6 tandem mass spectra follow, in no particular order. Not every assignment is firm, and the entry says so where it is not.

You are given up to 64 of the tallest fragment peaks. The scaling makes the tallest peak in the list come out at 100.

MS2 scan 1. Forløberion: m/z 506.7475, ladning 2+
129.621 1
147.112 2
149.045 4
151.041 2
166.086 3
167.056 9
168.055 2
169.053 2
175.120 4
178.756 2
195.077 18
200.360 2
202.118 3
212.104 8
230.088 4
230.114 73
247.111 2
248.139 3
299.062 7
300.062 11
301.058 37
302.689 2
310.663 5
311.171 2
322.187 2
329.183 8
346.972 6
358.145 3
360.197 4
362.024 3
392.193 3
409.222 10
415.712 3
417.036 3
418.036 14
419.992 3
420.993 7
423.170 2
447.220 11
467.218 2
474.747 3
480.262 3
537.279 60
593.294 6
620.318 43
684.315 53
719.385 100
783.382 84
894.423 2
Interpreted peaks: 175.12 -> y1 | 202.12 -> a2 | 212.10 -> b2-H2O | 230.11 -> b2 | 247.11 -> internal VM[Oxidation] | 311.17 -> b3-H2O | 322.19 -> y2 | 329.18 -> b3 | 360.20 -> y7-CH4SO++ | 392.19 -> y7++ | 409.22 -> y3 | 447.22 -> y8-H2O++ | 474.75 -> prec-CH4SO++ | 480.26 -> y4 | 537.28 -> y5 | 620.32 -> y6-CH4SO | 684.32 -> y6 | 719.39 -> y7-CH4SO | 783.38 -> y7 | 894.42 -> y8-NH3
ID: TQVM[Oxidation]GASFR
Confidence: 99%
Share of listed intensity explained: 74%

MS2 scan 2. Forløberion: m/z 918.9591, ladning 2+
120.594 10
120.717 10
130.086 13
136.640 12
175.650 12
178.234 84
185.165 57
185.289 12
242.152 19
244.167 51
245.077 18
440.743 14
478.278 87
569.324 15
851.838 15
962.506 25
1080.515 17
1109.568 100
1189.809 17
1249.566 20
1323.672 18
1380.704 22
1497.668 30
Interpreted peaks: 130.09 -> y1-NH3 | 185.17 -> a2 | 242.15 -> internal QL | 244.17 -> y2 | 245.08 -> internal DE | 478.28 -> y4 | 962.51 -> y8 | 1109.57 -> y9 | 1323.67 -> y11 | 1380.70 -> y12
ID: LVDEGDVFDQQLPHPK
Confidence: 90%
Share of listed intensity explained: 60%

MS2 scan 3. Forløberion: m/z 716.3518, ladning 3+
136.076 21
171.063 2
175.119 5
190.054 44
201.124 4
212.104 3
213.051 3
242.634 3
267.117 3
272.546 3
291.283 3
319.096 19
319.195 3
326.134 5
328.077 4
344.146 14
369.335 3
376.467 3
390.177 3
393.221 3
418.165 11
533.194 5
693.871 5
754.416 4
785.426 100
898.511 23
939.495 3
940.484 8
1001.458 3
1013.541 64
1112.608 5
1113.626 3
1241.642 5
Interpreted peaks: 175.12 -> y1 | 190.05 -> b1 | 393.22 -> y6++ | 785.43 -> y6
ID: [Acetyl]-M[Oxidation]SLSESQNGEIKLPREDR
Confidence: 60%

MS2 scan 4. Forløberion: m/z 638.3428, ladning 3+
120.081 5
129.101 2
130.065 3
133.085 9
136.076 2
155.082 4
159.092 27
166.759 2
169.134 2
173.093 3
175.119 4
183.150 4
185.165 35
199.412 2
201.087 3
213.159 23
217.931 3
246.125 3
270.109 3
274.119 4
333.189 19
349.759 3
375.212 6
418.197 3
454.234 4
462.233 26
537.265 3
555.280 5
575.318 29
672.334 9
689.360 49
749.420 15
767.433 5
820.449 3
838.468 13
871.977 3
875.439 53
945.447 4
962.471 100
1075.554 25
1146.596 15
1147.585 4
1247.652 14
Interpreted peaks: 155.08 -> internal GP | 159.09 -> Imm-W | 173.09 -> internal TA | 175.12 -> y1 | 185.17 -> a2 | 213.16 -> b2 | 246.13 -> internal SW-CO | 270.11 -> internal DGP | 274.12 -> internal SW | 333.19 -> y3 | 462.23 -> y4 | 575.32 -> y5 | 672.33 -> y6-NH3 | 689.36 -> y6 | 749.42 -> b8-H2O | 767.43 -> b8 | 838.47 -> b9 | 875.44 -> y7 | 945.45 -> y8-NH3 | 962.47 -> y8 | 1075.55 -> y9 | 1146.60 -> y10 | 1247.65 -> y11
ID: LVADGPITALSWNLEGTR
Confidence: 99%
Share of listed intensity explained: 87%

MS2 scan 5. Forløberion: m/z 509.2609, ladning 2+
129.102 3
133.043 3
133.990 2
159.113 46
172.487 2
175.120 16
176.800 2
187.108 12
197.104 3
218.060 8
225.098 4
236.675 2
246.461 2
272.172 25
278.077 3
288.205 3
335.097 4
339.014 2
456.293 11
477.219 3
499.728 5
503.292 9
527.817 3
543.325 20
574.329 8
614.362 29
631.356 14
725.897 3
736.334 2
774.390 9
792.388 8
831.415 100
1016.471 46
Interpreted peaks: 133.04 -> Imm-C(cam) | 159.11 -> a2 | 175.12 -> y1 | 187.11 -> b2 | 218.06 -> internal GC[Carbamidomethyl] | 288.21 -> y2 | 456.29 -> y4 | 543.33 -> y5 | 614.36 -> y6 | 774.39 -> y7 | 831.42 -> y8
ID: SVGC[Carbamidomethyl]ASPALR
Confidence: 99%
Share of listed intensity explained: 63%

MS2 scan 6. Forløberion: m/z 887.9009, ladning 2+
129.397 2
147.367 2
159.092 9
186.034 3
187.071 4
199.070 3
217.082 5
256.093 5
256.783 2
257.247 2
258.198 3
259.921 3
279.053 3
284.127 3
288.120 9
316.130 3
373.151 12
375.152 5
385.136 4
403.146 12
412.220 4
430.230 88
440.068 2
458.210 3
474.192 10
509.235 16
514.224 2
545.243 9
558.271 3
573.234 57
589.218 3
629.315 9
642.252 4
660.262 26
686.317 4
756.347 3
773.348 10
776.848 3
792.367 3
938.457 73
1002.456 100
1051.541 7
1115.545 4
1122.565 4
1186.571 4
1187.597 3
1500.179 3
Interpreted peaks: 159.09 -> Imm-W | 187.07 -> internal GE | 199.07 -> b2-H2O | 217.08 -> b2 | 256.09 -> b3-H2O | 284.13 -> internal PGE | 288.12 -> internal TGE | 316.13 -> internal EW | 373.15 -> internal GEW | 375.15 -> a4 | 385.14 -> b4-H2O | 403.15 -> b4 | 412.22 -> y4-H2O | 430.23 -> y4 | 458.21 -> internal PGGM[Oxidation]V | 558.27 -> y11++ | 573.23 -> internal PGGM[Oxidation]VD | 589.22 -> b5 | 642.25 -> b6-H2O | 660.26 -> b6 | 773.35 -> b7 | 938.46 -> y10-CH4SO | 1002.46 -> y10 | 1051.54 -> y11-CH4SO | 1115.55 -> y11 | 1186.57 -> y12
ID: DTGEWALPGGM[Oxidation]VDPGEK
Confidence: 90%
Share of listed intensity explained: 84%

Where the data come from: The study covers Spodoptera frugiperda and Trichoplusia ni. Protease used: trypsin. The software merged each recognised isotope cluster into one peak at charge 1.